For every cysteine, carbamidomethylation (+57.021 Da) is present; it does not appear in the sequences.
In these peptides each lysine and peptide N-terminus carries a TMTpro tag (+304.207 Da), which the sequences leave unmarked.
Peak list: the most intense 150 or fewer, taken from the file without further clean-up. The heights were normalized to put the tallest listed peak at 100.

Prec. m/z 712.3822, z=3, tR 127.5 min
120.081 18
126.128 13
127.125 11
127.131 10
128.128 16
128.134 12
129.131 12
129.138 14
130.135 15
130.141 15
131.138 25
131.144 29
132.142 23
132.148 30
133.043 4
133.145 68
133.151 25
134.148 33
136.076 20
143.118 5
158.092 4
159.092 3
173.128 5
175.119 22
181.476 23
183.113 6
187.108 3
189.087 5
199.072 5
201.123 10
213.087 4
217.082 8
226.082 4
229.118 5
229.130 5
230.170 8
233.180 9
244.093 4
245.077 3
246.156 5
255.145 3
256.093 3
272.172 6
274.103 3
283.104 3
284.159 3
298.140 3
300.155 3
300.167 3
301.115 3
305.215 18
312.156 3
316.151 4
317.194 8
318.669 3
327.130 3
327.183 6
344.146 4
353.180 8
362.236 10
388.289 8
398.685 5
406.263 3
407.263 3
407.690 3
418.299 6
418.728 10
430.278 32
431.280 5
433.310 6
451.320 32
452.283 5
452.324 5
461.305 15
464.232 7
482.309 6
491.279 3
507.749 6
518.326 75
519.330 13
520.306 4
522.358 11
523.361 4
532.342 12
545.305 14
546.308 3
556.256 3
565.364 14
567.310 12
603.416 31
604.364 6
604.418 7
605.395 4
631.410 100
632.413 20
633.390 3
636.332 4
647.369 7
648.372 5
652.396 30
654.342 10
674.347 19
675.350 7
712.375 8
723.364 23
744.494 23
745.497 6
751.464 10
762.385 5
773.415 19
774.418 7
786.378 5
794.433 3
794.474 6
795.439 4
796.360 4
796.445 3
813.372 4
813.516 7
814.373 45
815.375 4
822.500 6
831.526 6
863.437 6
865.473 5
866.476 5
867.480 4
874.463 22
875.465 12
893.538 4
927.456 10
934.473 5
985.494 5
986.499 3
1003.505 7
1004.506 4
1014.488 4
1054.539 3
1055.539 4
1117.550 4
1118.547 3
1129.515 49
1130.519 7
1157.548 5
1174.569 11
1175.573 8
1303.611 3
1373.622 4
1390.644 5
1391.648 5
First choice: GVGIISEGNETVEDIAAR with an M+1 precursor (very likely)
Modified residues: only the fixed ones | Monoisotopic mass: 2133.1238 Da | Share of listed intensity explained: 63% | Bond coverage: 17 of 17 | Observed mass: 2134.125 Da (M+1 peak) | Stretches of unproven order: none
Peaks accounted for:
- 126.128: reporter
- 127.125: reporter
- 127.131: reporter
- 128.128: reporter
- 128.134: reporter
- 129.131: reporter
- 129.138: reporter
- 130.135: reporter
- 130.141: reporter
- 131.138: reporter
- 131.144: reporter
- 132.142: reporter
- 132.148: reporter
- 133.145: reporter
- 133.151: reporter
- 134.148: reporter
- 158.092: y1-NH3
- 173.128: int. IS-CO
- 175.119: y1
- 183.113: int. IS-H2O
- 189.087: int. SE-CO
- 199.072: int. SE-H2O
- 201.123: int. IS
- 217.082: int. SE
- 226.082: int. NE-H2O
- 229.118: int. VE
- 229.130: y2-NH3
- 244.093: int. NE
- 245.077: int. ED
- 246.156: y2
- 256.093: int. SEG-H2O
- 274.103: int. SEG
- 283.104: int. EGN-H2O
- 300.155: int. DIA
- 300.167: y3-NH3
- 301.115: int. EGN
- 305.215: intact tag
- 317.194: y3
- 344.146: int. VED
- 362.236: b1
- 430.278: y4
- 431.280: y4 isotope
- 433.310: a2
- 461.305: b2
- 518.326: b3
- 519.330: b3 isotope
- 545.305: y5
- 546.308: y5 isotope
- 603.416: a4
- 604.418: a4 isotope
- 631.410: b4
- 632.413: b4 isotope
- 674.347: y6
- 675.350: y6 isotope
- 744.494: b5
- 745.497: b5 isotope
- 773.415: y7
- 774.418: y7 isotope
- 813.516: b6-H2O
- 831.526: b6
- 874.463: y8
- 875.465: y8 isotope
- 985.494: y9-H2O
- 986.499: y9-H2O isotope
- 1003.505: y9
- 1004.506: y9 isotope
- 1117.550: y10
- 1118.547: y10 isotope
- 1157.548: y11-NH3
- 1174.569: y11
- 1175.573: y11 isotope
- 1303.611: y12
- 1373.622: y13-NH3
- 1390.644: y13
- 1391.648: y13 isotope

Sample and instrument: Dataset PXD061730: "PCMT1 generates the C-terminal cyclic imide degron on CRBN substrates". The study covers Homo sapiens and Mus musculus. Sample details: run type: fraction series; material: hippocampus; tmt channels: wild type and Crbn knockout mice (4 each); fraction: 14. Cleaved with trypsin. The mass spectrometer used was Orbitrap Eclipse, with HCD as the fragmentation method.